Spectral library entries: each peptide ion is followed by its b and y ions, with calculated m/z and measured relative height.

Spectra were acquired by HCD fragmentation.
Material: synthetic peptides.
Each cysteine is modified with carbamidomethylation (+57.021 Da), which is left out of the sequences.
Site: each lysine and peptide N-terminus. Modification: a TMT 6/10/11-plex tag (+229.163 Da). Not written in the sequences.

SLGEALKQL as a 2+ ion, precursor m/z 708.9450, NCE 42
<peaks>
132.102[2.0] y1,
260.160[3.0] y2,
317.202[100.0] b1,
430.286[35.0] b2,
487.308[30.0] b3,
494.305[8.0] y7^2,
579.368[37.0] b7^2,
616.350[72.0] b4,
617.418[38.0] y3,
643.398[24.0] b8^2,
687.387[73.0] b5,
730.502[18.0] y4,
800.472[37.0] b6,
801.540[18.0] y5,
930.582[5.0] y6,
987.604[19.0] y7,
1100.688[11.0] y8
</peaks>

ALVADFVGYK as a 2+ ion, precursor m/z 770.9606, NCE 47
<peaks>
301.207[100.0] b1,
376.276[23.0] y1,
414.291[69.0] b2,
513.360[27.0] b3,
539.339[8.0] y2,
584.397[9.0] b4,
596.361[20.0] y3,
695.429[5.0] y4,
699.424[40.0] b5,
842.497[4.0] y5,
846.492[5.0] b6,
945.561[1.0] b7,
957.524[1.0] y6,
1028.561[1.0] y7
</peaks>

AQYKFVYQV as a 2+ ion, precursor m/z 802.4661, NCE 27
<peaks>
246.145[5.0] y2,
301.207[10.0] b1,
409.208[5.0] y3,
429.266[7.0] b2,
475.297[9.0] b4^2,
548.831[16.0] b5^2,
592.329[3.0] b3,
598.366[74.0] b6^2,
679.897[68.0] b7^2,
743.927[100.0] b8^2,
949.587[4.0] b4,
1012.603[4.0] y6,
1096.656[3.0] b5,
1175.666[5.0] y7,
1195.724[8.0] b6,
1303.725[6.0] y8,
1358.787[5.0] b7
</peaks>

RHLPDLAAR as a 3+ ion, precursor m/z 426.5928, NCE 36
<peaks>
175.119[86.0] y1,
193.639[25.0] b1^2,
246.156[8.0] y2,
262.169[15.0] b2^2,
317.193[17.0] y3,
318.711[11.0] b3^2,
321.682[21.0] y6^2,
367.237[5.0] b4^2,
378.224[2.0] y7^2,
386.271[23.0] b1,
424.751[100.0] b5^2,
430.277[76.0] y4,
446.754[2.0] y8^2,
481.293[23.0] b6^2,
516.811[21.0] b7^2,
523.330[7.0] b2,
545.304[38.0] y5,
552.330[7.0] b8^2,
636.414[4.0] b3,
642.357[76.0] y6,
755.441[9.0] y7,
848.494[3.0] b5,
892.500[8.0] y8,
961.578[2.0] b6
</peaks>

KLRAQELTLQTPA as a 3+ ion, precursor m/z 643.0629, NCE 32
<peaks>
187.108[100.0] y2,
288.155[13.0] y3,
528.358[1.0] b5^2,
587.428[1.0] b1,
592.879[8.0] b6^2,
649.421[9.0] b7^2,
699.945[44.0] b8^2,
756.487[40.0] b9^2,
820.517[67.0] b10^2,
871.040[20.0] b11^2
</peaks>

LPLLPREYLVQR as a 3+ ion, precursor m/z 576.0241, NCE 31
<peaks>
175.119[50.0] y1,
343.254[50.0] b1,
553.391[50.0] b3,
662.913[25.0] b9^2,
666.475[25.0] b4,
692.409[100.0] y11^2,
712.447[50.0] b10^2,
776.477[50.0] b11^2
</peaks>

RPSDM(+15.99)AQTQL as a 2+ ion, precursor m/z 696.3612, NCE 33
<peaks>
132.102[2.0] y1,
260.160[16.0] y2,
361.208[17.0] y3,
386.271[29.0] b1,
416.713[6.0] b5^2,
452.231[7.0] b6^2,
489.267[3.0] y4,
516.261[37.0] b7^2,
566.785[47.0] b8^2,
630.814[100.0] b9^2,
685.383[48.0] b4,
707.339[7.0] y6,
832.418[5.0] b5,
903.456[6.0] b6,
1006.451[6.0] y9,
1031.514[25.0] b7,
1132.562[14.0] b8
</peaks>

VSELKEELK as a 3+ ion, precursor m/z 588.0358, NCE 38
<peaks>
329.239[66.7] b1,
376.276[50.0] y1,
489.360[50.0] y2,
508.331[16.7] b5^2,
545.313[33.3] b3,
552.855[16.7] y5^2,
572.853[33.3] b6^2,
609.397[33.3] y6^2,
618.402[33.3] y3,
637.374[50.0] b7^2,
693.916[33.3] b8^2,
717.434[100.0] y8^2,
747.445[33.3] y4
</peaks>

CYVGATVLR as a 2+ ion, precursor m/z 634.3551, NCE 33
<peaks>
175.119[100.0] y1,
288.203[7.0] y2,
390.201[52.0] b1,
553.264[31.0] b2,
616.378[40.0] y6,
652.333[42.0] b3,
709.354[29.0] b4,
715.446[35.0] y7,
780.391[36.0] b5,
878.509[73.0] y8,
881.439[80.0] b6,
980.507[51.0] b7,
1093.591[37.0] b8
</peaks>

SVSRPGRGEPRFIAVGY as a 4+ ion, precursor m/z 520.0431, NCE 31
<peaks>
182.081[100.0] y1,
239.103[93.0] y2,
317.202[1.0] b1,
323.865[6.0] b7^3,
330.206[26.0] b4^2,
338.171[4.0] y3,
342.872[2.0] b8^3,
385.886[54.0] b9^3,
407.243[1.0] b6^2,
416.271[3.0] b2,
470.271[8.0] b11^3,
485.293[2.0] b7^2,
503.303[4.0] b3,
556.988[9.0] b13^3,
578.325[6.0] b9^2,
580.667[48.0] b14^3,
613.690[48.0] b15^3,
632.697[56.0] b16^3,
709.881[11.0] y13^2,
870.497[2.0] b14^2,
922.515[8.0] y8
</peaks>

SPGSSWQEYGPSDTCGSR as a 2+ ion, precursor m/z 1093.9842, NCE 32
<peaks>
175.119[11.0] y1,
317.202[93.0] b1,
319.172[5.0] y3,
479.203[6.0] y4,
558.308[14.0] b4,
580.251[100.0] y5,
645.341[17.0] b5,
695.278[6.0] y6,
831.420[11.0] b6,
879.362[17.0] y8,
935.887[38.0] y17^2,
936.384[75.0] y9,
959.478[13.0] b7,
1088.521[26.0] b8,
1099.447[28.0] y10,
1228.490[11.0] y11,
1251.584[17.0] b9,
1308.606[10.0] b10,
1356.548[5.0] y12,
1607.718[9.0] b13,
1870.766[7.0] y17
</peaks>